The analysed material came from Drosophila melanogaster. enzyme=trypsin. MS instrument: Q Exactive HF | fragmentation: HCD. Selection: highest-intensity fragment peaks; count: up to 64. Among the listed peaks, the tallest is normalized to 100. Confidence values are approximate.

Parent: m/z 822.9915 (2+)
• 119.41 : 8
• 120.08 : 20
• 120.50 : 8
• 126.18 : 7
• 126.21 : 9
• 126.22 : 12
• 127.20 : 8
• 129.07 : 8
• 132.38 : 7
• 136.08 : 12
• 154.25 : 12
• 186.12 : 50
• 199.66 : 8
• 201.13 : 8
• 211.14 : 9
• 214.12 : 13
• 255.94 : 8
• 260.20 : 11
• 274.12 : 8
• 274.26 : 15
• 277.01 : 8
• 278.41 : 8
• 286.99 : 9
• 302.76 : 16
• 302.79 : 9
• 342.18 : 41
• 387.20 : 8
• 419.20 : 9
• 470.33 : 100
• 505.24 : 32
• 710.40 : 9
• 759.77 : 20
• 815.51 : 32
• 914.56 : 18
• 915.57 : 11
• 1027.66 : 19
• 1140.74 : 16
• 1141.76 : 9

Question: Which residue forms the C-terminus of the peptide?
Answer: Lysine [K].

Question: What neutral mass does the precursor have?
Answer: Using (m/z − 1.00728) × 2, the mass is 1643.968 Da.

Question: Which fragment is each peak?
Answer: y(4) at 470.33 | a(2) at 186.12 | b(3) at 342.18 | y(7) at 815.51 | b(4) at 505.24 | y(9) at 1027.66 | y(10) at 1140.74 | b(2) at 214.12 | immonium Y at 136.08 | y(2) at 260.20 | int(PI) at 211.14 | int(VT) at 201.13

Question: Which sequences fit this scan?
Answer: NVQYILVTLMPILK (0.99)

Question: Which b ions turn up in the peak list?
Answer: b2, b3 and b4.

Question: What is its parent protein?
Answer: Nuclear pore membrane glycoprotein 210 (Gp210, A1Z6H7), residues 1344 to 1357.

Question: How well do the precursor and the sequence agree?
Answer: Calculation gives m/z 822.9915, hence an error of 0.0 ppm.

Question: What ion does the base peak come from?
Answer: m/z 470.33: y(4), the last 4 residues (PILK), charge 1+.